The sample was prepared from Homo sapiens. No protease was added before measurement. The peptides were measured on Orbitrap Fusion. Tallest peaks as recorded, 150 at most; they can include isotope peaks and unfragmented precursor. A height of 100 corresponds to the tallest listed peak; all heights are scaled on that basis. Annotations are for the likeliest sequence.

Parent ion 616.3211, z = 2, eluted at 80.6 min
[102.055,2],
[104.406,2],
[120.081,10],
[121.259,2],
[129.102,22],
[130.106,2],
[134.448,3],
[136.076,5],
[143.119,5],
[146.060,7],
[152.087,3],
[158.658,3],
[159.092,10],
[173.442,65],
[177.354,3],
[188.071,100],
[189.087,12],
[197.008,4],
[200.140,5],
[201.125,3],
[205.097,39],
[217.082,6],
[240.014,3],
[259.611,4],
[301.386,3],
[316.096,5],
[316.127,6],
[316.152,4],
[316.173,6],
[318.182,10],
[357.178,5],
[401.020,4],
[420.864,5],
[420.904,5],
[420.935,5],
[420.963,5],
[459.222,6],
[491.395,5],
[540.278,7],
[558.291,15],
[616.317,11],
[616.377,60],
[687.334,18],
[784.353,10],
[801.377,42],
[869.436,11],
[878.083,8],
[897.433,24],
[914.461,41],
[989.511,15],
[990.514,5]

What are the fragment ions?
801.38: b7 | 914.46: b8 | 205.10: y1 | 897.43: b8-17 | 687.33: b6 | 558.29: b5 | 189.09: a2 | 318.18: y2 | 159.09: immonium W | 784.35: b7-17 | 540.28: b5-18 | 459.22: b4 | 217.08: b2 | 357.18: int. ENL | 102.06: immonium E

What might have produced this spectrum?
SENKVENLLW
Chance of being right: 0.99

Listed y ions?
y1 and y2.

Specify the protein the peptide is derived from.
Replication factor C subunit 1 (RFC1, P35251), residues 577 to 586.